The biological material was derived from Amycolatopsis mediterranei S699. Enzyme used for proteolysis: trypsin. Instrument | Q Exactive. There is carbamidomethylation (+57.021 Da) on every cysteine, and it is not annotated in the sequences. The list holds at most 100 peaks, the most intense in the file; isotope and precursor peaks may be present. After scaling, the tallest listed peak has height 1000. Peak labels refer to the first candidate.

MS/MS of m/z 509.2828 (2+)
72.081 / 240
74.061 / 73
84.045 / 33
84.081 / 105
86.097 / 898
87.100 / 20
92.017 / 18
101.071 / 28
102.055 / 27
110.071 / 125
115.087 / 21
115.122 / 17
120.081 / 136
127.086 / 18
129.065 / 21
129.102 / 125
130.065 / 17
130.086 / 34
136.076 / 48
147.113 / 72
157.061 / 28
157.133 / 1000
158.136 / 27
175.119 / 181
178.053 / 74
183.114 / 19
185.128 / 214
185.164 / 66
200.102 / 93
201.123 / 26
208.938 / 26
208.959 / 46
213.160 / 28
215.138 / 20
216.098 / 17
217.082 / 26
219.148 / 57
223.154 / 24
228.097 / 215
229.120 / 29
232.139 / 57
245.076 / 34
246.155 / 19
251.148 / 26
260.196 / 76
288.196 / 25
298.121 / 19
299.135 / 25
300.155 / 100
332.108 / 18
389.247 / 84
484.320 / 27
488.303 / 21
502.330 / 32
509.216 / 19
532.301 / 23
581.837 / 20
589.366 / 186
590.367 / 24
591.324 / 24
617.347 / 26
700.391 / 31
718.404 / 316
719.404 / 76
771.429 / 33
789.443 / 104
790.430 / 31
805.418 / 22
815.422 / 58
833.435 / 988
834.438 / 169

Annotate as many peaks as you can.
immonium T at 74.06, immonium E-H2O at 84.05, immonium L/I at 86.10, immonium L/I M+1 at 87.10, immonium E at 102.06, a2 at 157.13, a2 M+1 at 158.14, y1 at 175.12, internal SL-H2O at 183.11, b2 at 185.13, internal SL at 201.12, internal LT at 215.14, internal ES at 217.08, internal ID at 229.12, internal DE at 245.08, b3 at 300.16, internal DES at 332.11, y3 at 389.25, y4-H2O at 484.32, y4 at 502.33, y5 at 589.37, y5 M+1 at 590.37, y6-H2O at 700.39, y6 at 718.40, y6 M+1 at 719.40, y7-H2O at 815.42, y7 at 833.44, y7 M+1 at 834.44

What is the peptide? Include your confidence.
AIDESLTLR - almost certain

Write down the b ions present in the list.
b2 and b3.